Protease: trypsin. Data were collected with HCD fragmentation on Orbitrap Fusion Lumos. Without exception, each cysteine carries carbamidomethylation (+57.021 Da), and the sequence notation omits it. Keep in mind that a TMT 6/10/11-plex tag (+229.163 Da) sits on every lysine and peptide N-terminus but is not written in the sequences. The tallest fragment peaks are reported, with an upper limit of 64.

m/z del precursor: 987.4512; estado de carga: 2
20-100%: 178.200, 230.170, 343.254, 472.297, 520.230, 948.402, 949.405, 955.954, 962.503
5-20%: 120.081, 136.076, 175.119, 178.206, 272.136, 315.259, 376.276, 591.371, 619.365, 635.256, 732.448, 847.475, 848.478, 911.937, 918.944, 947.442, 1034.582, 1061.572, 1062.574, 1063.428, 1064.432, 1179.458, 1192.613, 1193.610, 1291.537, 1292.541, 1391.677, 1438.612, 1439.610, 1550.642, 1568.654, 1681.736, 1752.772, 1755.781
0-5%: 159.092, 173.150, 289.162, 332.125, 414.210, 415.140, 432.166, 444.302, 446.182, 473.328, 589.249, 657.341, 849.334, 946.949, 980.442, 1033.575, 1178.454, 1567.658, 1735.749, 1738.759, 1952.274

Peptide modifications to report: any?
Affirmative: oxidation on M9.

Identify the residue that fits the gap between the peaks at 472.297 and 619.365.
The peaks are 147.068 apart, matching phenylalanine (F) with residue mass 147.068.

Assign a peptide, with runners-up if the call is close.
{"IEFLDDVMM(+15.99)DACNR": "90%", "IEFLDDVM(+15.99)MDACNR": "5%"}
Same sequence; the site is what is uncertain.

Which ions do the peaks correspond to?
y1+ 175.12
y2+ 289.16
y4+ 520.23
y5+ 635.26
b1+ 343.25
b2+ 472.30
b3+ 619.37
b4+ 732.45
b5+ 847.48
b6+ 962.50
b7+ 1061.57
b8+ 1192.61
y2-NH3+ 272.14
y3-NH3+ 432.17
y7-CH4SO+ 849.33
y8-CH4SO+ 948.40
y9-CH4SO+ 1063.43
y10-CH4SO+ 1178.45
y11-CH4SO+ 1291.54
y12-CH4SO+ 1438.61
y13-CH4SO+ 1567.66
a1+ 315.26
a2+ 444.30
a3+ 591.37
a7+ 1033.58
F immonium 120.08
tag ion 230.17
b5+ isotope 848.48
y8-CH4SO+ isotope 949.41
b8+ isotope 1193.61
y11-CH4SO+ isotope 1292.54